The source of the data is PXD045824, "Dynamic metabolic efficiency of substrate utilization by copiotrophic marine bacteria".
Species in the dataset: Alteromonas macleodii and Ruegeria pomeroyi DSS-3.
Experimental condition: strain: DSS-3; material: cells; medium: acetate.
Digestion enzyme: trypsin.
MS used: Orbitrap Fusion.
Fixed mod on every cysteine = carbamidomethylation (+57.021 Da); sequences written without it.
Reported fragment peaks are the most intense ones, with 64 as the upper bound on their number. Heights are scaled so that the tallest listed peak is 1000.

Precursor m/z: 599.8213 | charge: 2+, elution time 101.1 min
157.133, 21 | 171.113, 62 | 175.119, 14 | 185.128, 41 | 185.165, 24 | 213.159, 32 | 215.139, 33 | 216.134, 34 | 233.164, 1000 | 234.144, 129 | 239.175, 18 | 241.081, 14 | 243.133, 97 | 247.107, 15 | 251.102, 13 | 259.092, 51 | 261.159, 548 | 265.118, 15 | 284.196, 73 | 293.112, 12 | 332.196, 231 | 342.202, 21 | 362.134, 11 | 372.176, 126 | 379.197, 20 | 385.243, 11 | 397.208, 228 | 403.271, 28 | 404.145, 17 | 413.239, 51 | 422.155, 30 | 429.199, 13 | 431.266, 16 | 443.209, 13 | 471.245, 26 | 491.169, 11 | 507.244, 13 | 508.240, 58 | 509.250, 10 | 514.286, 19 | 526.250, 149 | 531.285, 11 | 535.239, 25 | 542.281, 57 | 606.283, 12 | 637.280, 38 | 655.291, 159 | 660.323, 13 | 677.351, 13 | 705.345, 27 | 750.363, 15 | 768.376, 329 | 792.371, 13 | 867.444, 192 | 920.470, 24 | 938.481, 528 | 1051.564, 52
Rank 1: FLAVLEEYSK (confidence 0.99)
Molecular formula: C57H87N11O17
Calculated monoisotopic mass: 1197.6281 Da
Share of listed intensity explained: 94%
Protein's organism: Ruegeria pomeroyi
Precursor neutral mass: 1197.628 Da
Order not fixed by the main ion series: S9-K10
Fragment assignments: {"y2": 234.144, "y3": 397.208, "y4": 526.250, "y5": 655.291, "y6": 768.376, "y7": 867.444, "y8": 938.481, "y9": 1051.564, "b2": 261.159, "b3": 332.196, "b4": 431.266, "y2-H2O": 216.134, "y3-H2O": 379.197, "y4-H2O": 508.240, "y5-H2O": 637.280, "y6-H2O": 750.363, "y8-H2O": 920.470, "a2": 233.164, "a4": 403.271, "LA-CO internal": 157.133, "AV internal": 171.113, "LA internal": 185.128, "VL-CO internal": 185.165, "VL internal": 213.159, "LE-CO internal": 215.139, "EE-H2O internal": 241.081, "LE internal": 243.133, "YS internal": 251.102, "EE internal": 259.092, "EY-CO internal": 265.118, "LAV internal": 284.196, "EY internal": 293.112, "VLE internal": 342.202, "LEE internal": 372.176, "EEY-H2O internal": 404.145, "AVLE internal": 413.239, "EEY internal": 422.155, "VLEE internal": 471.245, "LEEY internal": 535.239}